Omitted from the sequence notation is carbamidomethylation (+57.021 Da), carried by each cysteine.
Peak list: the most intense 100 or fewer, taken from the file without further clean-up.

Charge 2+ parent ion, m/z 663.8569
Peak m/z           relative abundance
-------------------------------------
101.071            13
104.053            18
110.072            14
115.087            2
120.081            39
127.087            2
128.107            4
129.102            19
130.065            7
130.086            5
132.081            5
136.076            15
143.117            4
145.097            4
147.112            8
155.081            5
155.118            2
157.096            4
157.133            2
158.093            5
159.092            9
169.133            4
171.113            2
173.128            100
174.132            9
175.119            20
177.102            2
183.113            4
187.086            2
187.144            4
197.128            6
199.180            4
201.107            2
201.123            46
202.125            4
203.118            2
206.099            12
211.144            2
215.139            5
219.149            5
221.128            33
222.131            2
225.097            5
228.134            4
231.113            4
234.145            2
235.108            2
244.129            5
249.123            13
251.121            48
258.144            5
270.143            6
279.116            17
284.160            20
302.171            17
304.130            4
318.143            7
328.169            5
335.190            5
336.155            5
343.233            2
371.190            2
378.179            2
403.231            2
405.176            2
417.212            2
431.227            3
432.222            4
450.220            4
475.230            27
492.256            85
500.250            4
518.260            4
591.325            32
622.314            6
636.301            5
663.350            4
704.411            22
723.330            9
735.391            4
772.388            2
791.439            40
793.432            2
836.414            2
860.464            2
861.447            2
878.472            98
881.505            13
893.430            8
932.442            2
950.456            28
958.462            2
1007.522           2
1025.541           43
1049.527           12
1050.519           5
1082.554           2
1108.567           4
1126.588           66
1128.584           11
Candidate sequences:
- TVTFSSLVPGYR [99%]
Modified residues: none
Calculated mass: 1325.6980 Da
Precursor mass error: +1.0 ppm
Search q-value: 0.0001
Species: Homo sapiens
Neutral mass: 1325.699 Da
Order not shown by the fragments: T1-V2, P9-Y11
Peak identities:
- a2, 173.13
- y8, 878.47
- y4, 492.26
- y10, 1126.59
- b2, 201.12
- y9, 1025.54
- y7, 791.44
- immonium F, 120.08
- internal TF-28, 221.13
- y5, 591.33
- y4-17, 475.23
- y6, 704.41
- b3-18, 284.16
- y1, 175.12
- b3, 302.17
- immonium Y, 136.08
- internal TF, 249.12
- a2 isotope, 174.13
- internal PGY, 318.14
- internal VP, 197.13
- internal PG, 155.08
- internal TFS, 336.16
- y1-17, 158.09
- b2 isotope, 202.13
- b5-18, 518.26
- internal VP-28, 169.13
- internal TF-18, 231.11
- b2-18, 183.11
- b4-18, 431.23
- internal TF-28 isotope, 222.13
- internal FS, 235.11
- y9-18, 1007.52
- y8-18, 860.46
- y8-17, 861.45
- y3-17, 378.18
- internal PG-28, 127.09
- internal VPGY, 417.21

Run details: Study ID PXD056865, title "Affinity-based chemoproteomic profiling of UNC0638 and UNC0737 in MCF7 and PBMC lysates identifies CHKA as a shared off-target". The sample originates from Homo sapiens. Affinity-based chemoproteomics was used to find protein targets of the G9a/GLP inhibitor UNC0638 and its inactive control UNC0737. A biotinylated UNC0638 analogue on streptavidin beads enriched binders from MCF7 or PBMC lysates pre-incubated with DMSO, UNC0638 or UNC0737 as competitors. Experimental condition: strain: MCF7; material: whole cell lysate; extract: affinity pull-down on immobilised UNC0965 (biotinylated UNC0638). Proteolysis was carried out with trypsin. Instrument: Q Exactive. The software merged each recognised isotope cluster into one peak at charge 1.